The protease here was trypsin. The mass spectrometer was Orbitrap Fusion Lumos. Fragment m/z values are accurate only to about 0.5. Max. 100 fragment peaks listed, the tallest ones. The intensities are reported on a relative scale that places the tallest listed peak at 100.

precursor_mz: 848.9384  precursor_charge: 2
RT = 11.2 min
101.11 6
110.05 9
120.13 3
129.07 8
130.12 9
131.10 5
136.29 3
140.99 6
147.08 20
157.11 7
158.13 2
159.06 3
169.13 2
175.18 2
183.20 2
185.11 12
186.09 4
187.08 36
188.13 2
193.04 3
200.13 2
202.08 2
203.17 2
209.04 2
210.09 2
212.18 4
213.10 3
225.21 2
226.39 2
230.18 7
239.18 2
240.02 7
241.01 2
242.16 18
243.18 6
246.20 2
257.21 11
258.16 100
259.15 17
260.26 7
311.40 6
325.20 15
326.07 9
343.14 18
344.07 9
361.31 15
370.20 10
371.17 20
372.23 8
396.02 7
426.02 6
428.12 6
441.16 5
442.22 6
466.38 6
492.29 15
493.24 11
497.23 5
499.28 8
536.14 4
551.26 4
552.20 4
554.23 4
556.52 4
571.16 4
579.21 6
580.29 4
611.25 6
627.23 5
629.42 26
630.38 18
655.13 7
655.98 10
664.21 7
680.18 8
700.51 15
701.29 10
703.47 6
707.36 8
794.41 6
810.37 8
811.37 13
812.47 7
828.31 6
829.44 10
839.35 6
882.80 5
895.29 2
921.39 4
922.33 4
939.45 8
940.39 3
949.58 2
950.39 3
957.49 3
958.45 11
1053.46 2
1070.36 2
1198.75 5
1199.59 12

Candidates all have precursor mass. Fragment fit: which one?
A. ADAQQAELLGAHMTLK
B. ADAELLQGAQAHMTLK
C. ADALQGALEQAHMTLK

Option C. Matched b and y ions: 11 for A, 10 for B and 19 for C.

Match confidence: 99%
Labelled peaks:
147.08: y(1)
260.26: y(2)
361.31: y(3)
492.29: y(4)
629.42: y(5)
700.51: y(6)
957.49: y(8)
1198.75: y(11)
187.08: b(2)
258.16: b(3)
371.17: b(4)
499.28: b(5)
129.07: y(1)-18
130.12: y(1)-17
242.16: y(2)-18
810.37: y(7)-18
811.37: y(7)-17
939.45: y(8)-18
169.13: b(2)-18
159.06: a(2)
230.18: a(3)
343.14: a(4)
110.05: immonium H
812.47: y(7)-17+i